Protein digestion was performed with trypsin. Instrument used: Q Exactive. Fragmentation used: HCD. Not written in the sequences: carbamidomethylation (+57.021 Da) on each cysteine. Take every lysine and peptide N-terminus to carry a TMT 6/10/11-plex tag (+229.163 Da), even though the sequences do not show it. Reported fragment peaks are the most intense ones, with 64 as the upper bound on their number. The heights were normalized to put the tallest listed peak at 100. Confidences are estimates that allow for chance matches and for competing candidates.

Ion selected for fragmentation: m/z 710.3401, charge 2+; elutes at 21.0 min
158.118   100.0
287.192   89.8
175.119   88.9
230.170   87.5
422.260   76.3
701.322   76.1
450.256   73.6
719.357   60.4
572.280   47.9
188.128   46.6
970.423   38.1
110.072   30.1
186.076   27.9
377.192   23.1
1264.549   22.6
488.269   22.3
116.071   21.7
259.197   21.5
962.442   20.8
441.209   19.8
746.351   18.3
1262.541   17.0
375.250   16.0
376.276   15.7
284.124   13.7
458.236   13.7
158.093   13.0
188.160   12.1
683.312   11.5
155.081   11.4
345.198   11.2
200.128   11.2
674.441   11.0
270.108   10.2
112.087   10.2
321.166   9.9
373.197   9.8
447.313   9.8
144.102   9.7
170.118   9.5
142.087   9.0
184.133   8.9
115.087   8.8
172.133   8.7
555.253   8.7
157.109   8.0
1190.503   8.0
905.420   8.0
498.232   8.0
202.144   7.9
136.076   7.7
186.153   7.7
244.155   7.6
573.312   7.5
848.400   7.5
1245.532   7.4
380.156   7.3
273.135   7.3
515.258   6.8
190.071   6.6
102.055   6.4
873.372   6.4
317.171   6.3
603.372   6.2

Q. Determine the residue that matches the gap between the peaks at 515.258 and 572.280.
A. The residue mass of glycine (G) is 57.021, which matches the gap of 57.022.

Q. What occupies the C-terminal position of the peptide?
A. Arginine (R)

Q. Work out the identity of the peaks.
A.
175.12	y(1)
458.24	y(4)
515.26	y(5)
572.28	y(6)
701.32	y(7)
873.37	y(9)
970.42	y(10)
287.19	b(1)
450.26	b(2)
719.36	b(5)
848.40	b(6)
905.42	b(7)
962.44	b(8)
157.11	y(1)-18
158.09	y(1)-17
441.21	y(4)-17
498.23	y(5)-17
555.25	y(6)-17
683.31	y(7)-18
259.20	a(1)
422.26	a(2)
155.08	int(PG)
270.11	int(PGD)
284.12	int(PGE)
102.06	immonium E
112.09	immonium R-17
136.08	immonium Y
230.17	whole tag

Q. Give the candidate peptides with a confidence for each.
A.
1. GYPGDEGGPGER (prob. 0.99)